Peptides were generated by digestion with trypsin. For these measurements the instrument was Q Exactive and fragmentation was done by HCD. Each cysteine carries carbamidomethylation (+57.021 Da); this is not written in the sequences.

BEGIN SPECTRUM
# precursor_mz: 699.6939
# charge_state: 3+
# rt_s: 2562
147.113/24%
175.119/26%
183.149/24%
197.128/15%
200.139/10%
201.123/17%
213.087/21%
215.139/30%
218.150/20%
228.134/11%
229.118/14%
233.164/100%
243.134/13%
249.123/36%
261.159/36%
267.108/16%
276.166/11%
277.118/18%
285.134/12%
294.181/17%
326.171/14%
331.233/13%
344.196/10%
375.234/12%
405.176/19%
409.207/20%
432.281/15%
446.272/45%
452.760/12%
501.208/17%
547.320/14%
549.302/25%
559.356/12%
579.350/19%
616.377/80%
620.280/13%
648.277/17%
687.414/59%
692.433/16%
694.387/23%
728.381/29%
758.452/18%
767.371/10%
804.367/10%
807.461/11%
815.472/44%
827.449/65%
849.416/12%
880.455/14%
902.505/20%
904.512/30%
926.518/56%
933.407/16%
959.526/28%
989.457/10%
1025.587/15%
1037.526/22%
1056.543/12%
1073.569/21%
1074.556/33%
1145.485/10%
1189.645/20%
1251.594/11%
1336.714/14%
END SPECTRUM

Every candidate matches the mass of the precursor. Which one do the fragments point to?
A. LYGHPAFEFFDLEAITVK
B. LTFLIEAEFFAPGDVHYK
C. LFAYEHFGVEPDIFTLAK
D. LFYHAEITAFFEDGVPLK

C.

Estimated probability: 0.99
Annotation: 147.113 is y1, 200.139 is y2-H2O, 201.123 is y2-NH3, 218.150 is y2, 233.164 is a2, 261.159 is b2, 326.171 is VEP internal, 331.233 is y3, 432.281 is y4, 452.760 is y8 2+, 501.208 is AYEH internal, 579.350 is y5, 692.433 is y6, 728.381 is y13-H2O 2+, 807.461 is y7, 904.512 is y8, 1189.645 is y11, 1336.714 is y12